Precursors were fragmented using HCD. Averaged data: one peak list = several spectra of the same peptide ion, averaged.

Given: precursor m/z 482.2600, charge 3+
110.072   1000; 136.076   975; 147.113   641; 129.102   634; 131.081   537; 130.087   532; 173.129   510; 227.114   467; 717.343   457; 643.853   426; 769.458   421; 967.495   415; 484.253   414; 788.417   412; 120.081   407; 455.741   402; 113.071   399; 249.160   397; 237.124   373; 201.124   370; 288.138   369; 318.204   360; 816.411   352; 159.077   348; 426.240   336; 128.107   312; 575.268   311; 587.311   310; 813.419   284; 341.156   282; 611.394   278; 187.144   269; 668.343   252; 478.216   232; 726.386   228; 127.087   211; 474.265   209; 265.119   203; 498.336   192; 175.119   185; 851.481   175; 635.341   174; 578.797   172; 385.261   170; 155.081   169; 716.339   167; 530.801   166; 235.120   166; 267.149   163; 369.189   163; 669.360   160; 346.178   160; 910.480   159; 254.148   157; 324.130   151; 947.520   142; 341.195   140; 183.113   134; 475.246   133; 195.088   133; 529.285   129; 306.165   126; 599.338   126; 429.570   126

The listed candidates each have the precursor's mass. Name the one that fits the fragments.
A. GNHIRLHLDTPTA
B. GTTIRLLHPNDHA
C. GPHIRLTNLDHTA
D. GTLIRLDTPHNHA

(D)

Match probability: 99%
Assigned peaks:
110.07 → imm(H)
131.08 → a2
227.11 → y2
643.85 → y11²⁺
769.46 → b7
288.14 → y5²⁺
159.08 → b2
575.27 → y5
587.31 → y10²⁺
341.16 → y3
478.22 → y4
635.34 → y11-NH3²⁺
578.80 → y10-NH3²⁺
669.36 → b12-H2O²⁺
254.15 → b3-H2O
324.13 → y3-NH3
429.57 → y11³⁺